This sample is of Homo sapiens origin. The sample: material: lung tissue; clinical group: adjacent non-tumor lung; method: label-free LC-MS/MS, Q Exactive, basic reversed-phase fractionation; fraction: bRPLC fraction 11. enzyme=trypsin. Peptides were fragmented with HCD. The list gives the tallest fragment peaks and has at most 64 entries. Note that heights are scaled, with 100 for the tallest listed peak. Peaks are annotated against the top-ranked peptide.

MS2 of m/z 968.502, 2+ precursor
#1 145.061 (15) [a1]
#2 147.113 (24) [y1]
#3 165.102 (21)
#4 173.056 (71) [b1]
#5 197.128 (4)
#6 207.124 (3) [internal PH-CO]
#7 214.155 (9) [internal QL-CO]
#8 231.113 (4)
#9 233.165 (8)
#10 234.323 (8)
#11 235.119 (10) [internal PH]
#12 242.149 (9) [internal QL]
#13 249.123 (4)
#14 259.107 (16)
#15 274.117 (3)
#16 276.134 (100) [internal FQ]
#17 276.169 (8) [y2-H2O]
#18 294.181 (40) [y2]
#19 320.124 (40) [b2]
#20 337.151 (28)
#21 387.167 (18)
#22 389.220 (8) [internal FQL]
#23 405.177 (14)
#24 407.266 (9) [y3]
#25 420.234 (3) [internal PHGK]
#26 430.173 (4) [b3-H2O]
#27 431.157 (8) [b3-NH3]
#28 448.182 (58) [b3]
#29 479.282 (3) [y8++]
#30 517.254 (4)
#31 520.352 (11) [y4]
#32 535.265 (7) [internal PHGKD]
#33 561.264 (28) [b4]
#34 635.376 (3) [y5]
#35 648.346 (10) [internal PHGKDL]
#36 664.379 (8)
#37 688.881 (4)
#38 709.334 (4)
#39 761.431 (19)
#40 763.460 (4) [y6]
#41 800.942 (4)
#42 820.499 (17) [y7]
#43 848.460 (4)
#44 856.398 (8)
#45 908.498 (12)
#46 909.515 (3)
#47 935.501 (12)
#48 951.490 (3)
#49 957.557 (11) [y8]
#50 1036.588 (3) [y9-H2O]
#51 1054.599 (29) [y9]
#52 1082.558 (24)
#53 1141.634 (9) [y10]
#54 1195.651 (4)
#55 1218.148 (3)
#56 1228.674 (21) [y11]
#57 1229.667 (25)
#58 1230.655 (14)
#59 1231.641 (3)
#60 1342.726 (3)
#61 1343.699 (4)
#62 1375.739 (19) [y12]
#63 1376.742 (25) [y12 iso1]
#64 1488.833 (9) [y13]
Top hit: (carb)-EFQLFSSPHGKDLLFK
Probability: 99%
Other possibilities: nothing close
Mods: carbamylation on the N-terminus | Chemical formula: C91H134N22O25 | Bond coverage: 15 of 15 | Protein's organism: Homo sapiens | Measured neutral mass: 1934.989 Da | Order taken from the database: none